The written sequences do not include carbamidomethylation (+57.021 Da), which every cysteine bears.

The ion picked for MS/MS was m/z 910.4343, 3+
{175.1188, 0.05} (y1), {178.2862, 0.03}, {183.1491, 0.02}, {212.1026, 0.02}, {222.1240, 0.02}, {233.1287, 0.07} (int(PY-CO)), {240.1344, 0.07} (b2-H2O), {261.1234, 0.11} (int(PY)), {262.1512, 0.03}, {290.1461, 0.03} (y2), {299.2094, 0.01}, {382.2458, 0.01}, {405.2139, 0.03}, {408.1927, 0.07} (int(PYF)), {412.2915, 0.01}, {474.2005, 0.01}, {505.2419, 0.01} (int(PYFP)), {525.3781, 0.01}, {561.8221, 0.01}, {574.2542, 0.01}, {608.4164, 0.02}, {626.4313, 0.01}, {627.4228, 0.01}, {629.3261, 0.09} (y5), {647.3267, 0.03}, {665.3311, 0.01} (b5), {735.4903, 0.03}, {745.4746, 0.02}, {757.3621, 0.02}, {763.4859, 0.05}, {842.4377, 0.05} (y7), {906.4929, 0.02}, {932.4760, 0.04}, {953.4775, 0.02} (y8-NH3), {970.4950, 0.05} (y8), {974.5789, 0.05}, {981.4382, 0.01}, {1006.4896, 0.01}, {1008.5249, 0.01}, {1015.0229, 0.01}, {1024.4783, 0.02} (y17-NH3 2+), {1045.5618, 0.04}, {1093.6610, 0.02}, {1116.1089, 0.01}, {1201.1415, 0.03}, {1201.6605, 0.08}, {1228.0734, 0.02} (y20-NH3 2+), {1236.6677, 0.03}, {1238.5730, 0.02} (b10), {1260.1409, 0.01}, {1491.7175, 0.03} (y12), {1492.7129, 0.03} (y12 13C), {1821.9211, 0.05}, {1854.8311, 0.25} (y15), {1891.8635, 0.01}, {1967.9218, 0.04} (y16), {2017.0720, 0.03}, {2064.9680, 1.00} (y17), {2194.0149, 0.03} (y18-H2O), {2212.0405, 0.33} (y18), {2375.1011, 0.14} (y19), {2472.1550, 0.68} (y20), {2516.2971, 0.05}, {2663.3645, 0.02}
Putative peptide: EKPYFPIPEDCTFIQNVPLEDR + a sodium ion in place of a proton (+21.982 Da) (site open)
Confidence in the match: 90%
Source protein: Heterogeneous nuclear ribonucleoprotein U (Hnrnpu, Q8VEK3)
Organism: Mus musculus
Precursor neutral mass: 2728.281 Da

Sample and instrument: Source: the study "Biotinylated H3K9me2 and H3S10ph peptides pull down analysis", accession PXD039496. The sample material stems from Mus musculus. Mouse spermatogonial stem cells were differentiated in vitro for 48 h by co-culture with testicular somatic cells, and lysates were used for pull-down with biotinylated histone H3 peptides. Unmodified H3, H3K9me2 and H3S10ph peptide baits (three replicates each) were compared to identify modification-specific binding proteins. Sample conditions: strain: EGFP-SSC cell line; material: spermatogonial stem cell lysate; treatment: H3K9me2 peptide bait; time: 48 h differentiation co-culture; extract: biotin-streptavidin peptide pull-down, on-bead digest. Protease used: trypsin. Tandem mass spectra were obtained on Orbitrap Fusion Lumos. The peak lists were processed by MaxQuant, which moves fragments of known charge to their 1+ m/z.